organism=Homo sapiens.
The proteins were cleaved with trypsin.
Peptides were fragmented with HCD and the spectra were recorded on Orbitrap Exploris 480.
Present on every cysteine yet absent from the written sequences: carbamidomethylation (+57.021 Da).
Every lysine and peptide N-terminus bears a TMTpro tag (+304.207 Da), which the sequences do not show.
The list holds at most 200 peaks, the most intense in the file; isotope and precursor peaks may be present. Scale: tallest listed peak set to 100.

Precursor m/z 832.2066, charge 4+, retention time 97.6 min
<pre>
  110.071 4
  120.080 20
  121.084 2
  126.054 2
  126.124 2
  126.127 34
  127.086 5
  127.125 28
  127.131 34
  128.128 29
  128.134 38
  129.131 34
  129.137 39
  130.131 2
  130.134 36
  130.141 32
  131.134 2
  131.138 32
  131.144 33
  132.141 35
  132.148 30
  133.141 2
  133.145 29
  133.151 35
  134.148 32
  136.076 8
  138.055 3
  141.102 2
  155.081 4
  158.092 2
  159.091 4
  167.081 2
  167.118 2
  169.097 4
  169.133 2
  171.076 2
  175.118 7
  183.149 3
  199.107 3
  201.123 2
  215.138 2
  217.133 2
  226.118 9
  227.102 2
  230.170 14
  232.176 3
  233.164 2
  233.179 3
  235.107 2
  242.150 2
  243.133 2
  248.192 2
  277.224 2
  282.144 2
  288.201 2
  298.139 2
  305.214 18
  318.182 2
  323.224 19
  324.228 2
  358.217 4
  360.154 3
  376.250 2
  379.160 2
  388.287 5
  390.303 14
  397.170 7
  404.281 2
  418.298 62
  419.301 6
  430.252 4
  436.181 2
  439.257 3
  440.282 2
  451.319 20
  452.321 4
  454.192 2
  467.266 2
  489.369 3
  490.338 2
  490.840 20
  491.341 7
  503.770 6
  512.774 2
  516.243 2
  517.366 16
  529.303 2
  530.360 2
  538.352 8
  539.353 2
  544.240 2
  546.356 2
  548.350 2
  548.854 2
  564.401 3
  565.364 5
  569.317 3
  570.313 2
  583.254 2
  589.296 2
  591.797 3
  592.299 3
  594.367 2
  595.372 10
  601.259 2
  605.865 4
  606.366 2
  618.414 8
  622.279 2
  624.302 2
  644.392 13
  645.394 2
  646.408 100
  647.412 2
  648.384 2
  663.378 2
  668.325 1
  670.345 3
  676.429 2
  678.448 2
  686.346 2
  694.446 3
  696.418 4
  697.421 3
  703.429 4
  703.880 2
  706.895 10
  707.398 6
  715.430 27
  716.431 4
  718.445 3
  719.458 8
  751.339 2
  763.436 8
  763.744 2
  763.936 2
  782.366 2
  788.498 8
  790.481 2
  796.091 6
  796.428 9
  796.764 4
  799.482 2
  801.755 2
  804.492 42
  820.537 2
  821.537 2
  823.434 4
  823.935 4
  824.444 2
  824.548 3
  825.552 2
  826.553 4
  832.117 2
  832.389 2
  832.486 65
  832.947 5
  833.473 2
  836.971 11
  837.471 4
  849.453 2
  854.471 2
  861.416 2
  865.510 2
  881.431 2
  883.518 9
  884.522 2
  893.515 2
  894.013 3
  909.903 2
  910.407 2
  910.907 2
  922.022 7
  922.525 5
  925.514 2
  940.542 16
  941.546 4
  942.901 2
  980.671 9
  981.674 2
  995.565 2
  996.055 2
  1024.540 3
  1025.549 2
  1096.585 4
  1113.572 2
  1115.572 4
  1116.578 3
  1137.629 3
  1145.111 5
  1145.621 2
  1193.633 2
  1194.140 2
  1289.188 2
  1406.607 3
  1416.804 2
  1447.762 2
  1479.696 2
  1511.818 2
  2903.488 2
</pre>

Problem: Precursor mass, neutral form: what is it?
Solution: 3324.797 Da; that is (m/z − 1.00728) times 4.

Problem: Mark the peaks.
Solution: F immonium = 120.080 | F immonium+i = 121.084 | reporter = 126.124 | reporter = 126.127 | reporter = 127.125 | reporter = 127.131 | reporter = 128.128 | reporter = 128.134 | reporter = 129.131 | reporter = 129.137 | reporter = 130.131 | reporter = 130.134 | reporter = 130.141 | reporter = 131.134 | reporter = 131.138 | reporter = 131.144 | reporter = 132.141 | reporter = 132.148 | reporter = 133.141 | reporter = 133.145 | reporter = 133.151 | reporter = 134.148 | internal PAG = 226.118 | internal PPS = 282.144 | internal PEA = 298.139 | whole tag = 305.214 | internal FGL = 318.182 | a1 = 390.303 | internal PPSD = 397.170 | b1 = 418.298 | b1+i = 419.301 | y1 = 451.319 | y1+i = 452.321 | y3(2+) = 490.840 | y3(2+)+i = 491.341 | internal PPSDF = 544.240 | y4(2+) = 548.350 | y4(2+)+i = 548.854 | internal PPSDFG = 601.259 | y5(2+) = 605.865 | y5(2+)+i = 606.366 | b3 = 644.392 | b3+i = 645.394 | y6(2+) = 663.378 | y7(2+) = 706.895 | y7(2+)+i = 707.398 | b4 = 715.430 | b4+i = 716.431 | y8(2+) = 763.436 | y15(3+) = 763.744 | y8(2+)+i = 763.936 | y16(3+) = 796.091 | y16(3+)+i = 796.428 | y16(3+)+2i = 796.764 | y9(2+) = 836.971 | y9(2+)+i = 837.471 | b6-H2O = 865.510 | b6 = 883.518 | b6+i = 884.522 | y10(2+) = 893.515 | y10(2+)+i = 894.013 | y11(2+) = 922.022 | y11(2+)+i = 922.525 | b7 = 940.542 | b7+i = 941.546 | y3 = 980.671 | y3+i = 981.674 | y12(2+) = 995.565 | y14(2+) = 1096.585 | y15(2+) = 1145.111 | y15(2+)+i = 1145.621 | y16(2+) = 1193.633 | y16(2+)+i = 1194.140

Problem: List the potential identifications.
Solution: {"IPEAPAGPPSDFGLFLSDDDPKK": "secure, 99%"}